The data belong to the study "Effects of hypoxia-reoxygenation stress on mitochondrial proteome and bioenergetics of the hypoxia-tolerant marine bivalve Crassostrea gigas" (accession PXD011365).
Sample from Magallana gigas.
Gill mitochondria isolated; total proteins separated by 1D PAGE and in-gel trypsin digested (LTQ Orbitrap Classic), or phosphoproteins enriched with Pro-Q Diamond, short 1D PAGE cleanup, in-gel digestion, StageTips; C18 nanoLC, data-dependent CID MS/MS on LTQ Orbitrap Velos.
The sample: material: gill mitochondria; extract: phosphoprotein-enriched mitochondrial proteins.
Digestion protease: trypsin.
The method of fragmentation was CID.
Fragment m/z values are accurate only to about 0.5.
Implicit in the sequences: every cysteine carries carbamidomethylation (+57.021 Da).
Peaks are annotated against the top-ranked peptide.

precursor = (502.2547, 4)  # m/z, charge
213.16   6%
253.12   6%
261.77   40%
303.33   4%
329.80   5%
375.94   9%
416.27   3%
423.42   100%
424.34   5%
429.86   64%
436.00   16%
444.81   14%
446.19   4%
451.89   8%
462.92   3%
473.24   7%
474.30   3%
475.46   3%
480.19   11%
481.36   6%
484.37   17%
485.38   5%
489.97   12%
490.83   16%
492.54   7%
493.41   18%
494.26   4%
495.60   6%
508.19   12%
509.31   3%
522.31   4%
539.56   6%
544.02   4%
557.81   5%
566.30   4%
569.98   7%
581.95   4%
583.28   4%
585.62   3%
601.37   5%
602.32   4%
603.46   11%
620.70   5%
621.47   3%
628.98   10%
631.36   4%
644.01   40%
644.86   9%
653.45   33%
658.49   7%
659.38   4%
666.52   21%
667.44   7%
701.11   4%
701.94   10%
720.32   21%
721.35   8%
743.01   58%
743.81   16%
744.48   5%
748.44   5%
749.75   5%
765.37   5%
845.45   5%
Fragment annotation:
253.12 → y2
261.77 → y4²⁺
375.94 → y6²⁺
429.86 → y11³⁺
444.81 → b8²⁺
480.19 → a4
508.19 → b4
509.31 → b4 iso1
522.31 → y4
628.98 → b11²⁺
644.01 → y11²⁺
720.32 → b6
721.35 → b6 iso1
743.01 → b13²⁺
Peptide: RGMYPDPARPDIDLRPH
ID confidence: 99%
Modified residues: none
Mass error: -2.7 ppm
Matched intensity: 39%
Neutral mass: 2004.990 Da